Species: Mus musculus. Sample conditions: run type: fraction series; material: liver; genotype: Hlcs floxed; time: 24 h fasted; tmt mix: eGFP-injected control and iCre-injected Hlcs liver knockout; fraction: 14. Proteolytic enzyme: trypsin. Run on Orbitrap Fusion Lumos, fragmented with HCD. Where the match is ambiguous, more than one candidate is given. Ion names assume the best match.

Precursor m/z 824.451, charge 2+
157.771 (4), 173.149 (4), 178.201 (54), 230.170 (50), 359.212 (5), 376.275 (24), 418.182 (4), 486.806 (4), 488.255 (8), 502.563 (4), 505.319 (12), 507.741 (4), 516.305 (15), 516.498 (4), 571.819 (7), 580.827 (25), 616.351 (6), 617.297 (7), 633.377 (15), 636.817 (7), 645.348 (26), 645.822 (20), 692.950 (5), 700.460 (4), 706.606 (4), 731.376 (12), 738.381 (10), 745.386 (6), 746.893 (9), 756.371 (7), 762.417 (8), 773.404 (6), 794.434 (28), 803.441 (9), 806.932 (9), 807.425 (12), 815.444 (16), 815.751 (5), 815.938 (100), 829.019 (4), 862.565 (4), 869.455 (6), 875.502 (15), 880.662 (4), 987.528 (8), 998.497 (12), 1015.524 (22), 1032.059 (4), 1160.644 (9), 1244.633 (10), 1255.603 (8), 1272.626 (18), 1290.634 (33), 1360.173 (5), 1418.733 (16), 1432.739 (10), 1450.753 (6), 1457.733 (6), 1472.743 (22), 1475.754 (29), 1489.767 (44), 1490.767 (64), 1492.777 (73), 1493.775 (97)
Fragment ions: 376.275 (y1 +K(+229.16)) | 505.319 (y2 +E) | 633.377 (y3 +Q) | 762.417 (y4 +E) | 875.502 (y5 +L) | 516.305 (y6²⁺ +R) | 1160.644 (y7 +E) | 580.827 (y7²⁺) | 645.348 (y8²⁺ +E) | 359.212 (b1 +(+229.16)-E) | 488.255 (b2 +E) | 617.297 (b3 +E) | 773.404 (b4 +R) | 1015.524 (b6 +LE) | 1272.626 (b8 +QE) | 636.817 (b8²⁺) | 616.351 (y3-NH3) | 745.386 (y4-NH3) | 571.819 (y7-H2O²⁺) | 756.371 (b4-NH3) | 869.455 (b5-NH3) | 998.497 (b6-NH3) | 1255.603 (b8-NH3) | 987.528 (a6) | 1244.633 (a8) | 815.444 (p-H2O²⁺) | 815.938 (p-NH3²⁺) | 230.170 (cleaved tag)
Sequence: (+229.16)-EEERLEQEK(+229.16)
Confidence: high
PTMs: a TMT 6/10/11-plex tag on the N-terminus and a TMT 6/10/11-plex tag on K9
Molecular formula: C64[13C]8H120N16[15N]2O25
Matched intensity: 42%
Backbone bonds with an ion: 8 of 8
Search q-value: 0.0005
Species: Mus musculus
Neutral mass: 1646.887 Da
Residues the ladder does not order: none